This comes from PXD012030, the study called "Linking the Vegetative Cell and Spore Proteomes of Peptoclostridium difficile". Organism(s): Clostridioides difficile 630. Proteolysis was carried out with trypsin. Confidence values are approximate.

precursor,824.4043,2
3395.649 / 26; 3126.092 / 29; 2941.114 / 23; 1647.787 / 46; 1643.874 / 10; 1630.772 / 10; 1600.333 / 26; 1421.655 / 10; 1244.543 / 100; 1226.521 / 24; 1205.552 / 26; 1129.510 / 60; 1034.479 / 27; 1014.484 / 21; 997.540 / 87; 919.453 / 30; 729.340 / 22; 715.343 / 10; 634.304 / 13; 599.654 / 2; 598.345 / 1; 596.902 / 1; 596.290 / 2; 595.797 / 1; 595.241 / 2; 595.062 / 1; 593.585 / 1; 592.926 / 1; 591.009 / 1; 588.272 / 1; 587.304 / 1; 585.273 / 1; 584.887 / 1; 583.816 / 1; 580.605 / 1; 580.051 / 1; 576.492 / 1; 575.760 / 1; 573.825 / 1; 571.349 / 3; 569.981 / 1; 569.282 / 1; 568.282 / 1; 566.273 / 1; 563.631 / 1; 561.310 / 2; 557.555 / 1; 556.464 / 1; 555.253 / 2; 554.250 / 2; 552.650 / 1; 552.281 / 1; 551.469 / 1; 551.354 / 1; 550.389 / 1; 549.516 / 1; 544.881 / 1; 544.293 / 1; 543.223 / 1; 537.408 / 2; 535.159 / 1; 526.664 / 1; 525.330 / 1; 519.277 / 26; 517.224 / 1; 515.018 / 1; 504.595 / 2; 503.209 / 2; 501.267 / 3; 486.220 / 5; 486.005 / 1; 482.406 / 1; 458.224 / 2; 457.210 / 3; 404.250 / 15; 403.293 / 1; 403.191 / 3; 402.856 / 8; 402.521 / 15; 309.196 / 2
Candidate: GVEEAKDWVDN[Deamidated]GSKL [0.80] or none of these [0.20]
Measured neutral mass: 1646.794 Da
Marked peaks:
mz,ion
1244.543,b11
1129.510,b10
1647.787,p
919.453,y8
1034.479,y9
519.277,y5
1226.521,b11-H2O
729.340,b7
1014.484,b9
404.250,y4
634.304,y6
486.220,b5
501.267,y5-H2O
458.224,a5